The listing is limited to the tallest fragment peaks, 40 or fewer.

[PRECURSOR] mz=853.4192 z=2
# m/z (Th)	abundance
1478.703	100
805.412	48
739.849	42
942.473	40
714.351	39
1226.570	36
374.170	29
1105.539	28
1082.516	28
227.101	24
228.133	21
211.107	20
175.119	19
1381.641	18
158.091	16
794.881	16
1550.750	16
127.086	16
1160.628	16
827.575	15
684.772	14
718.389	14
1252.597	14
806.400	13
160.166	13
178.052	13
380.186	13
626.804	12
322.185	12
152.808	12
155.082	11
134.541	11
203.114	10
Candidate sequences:
* VQPEFYHSVQGASTR	almost certain, 99%
Modified residues: none
Chemical formula: C75H112N22O24
Precursor error: +1.1 ppm
Cleavages seen: 8 of 14
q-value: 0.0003
Precursor neutral mass: 1704.824 Da
Stretches of unproven order: V1-Q2, V9-T14
Marked peaks:
y1-NH3+	158.091
y1+	175.119
b2-NH3+	211.107
internal-PE	227.101
b2+	228.133
internal-PEF	374.170
y11++	626.804
y7+	718.389
y13++	739.849
y14-H2O++	794.881
y8+	805.412
y9+	942.473
y10+	1105.539
y11+	1252.597
y12+	1381.641
y13+	1478.703

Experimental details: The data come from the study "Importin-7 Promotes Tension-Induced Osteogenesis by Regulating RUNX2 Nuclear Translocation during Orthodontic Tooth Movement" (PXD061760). The sample originates from Rattus norvegicus. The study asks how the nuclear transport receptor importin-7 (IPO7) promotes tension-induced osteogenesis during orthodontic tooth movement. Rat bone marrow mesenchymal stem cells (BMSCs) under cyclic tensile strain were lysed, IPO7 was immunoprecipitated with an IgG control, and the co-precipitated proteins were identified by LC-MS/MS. Experimental condition: material: bone marrow mesenchymal stem cells (lysate); pull-down: anti-IPO7 antibody; extract: immunoprecipitate. The peptides result from digestion with trypsin. Acquired on Q Exactive. Fragment peaks have been charge-reduced to 1+ wherever their charge could be determined.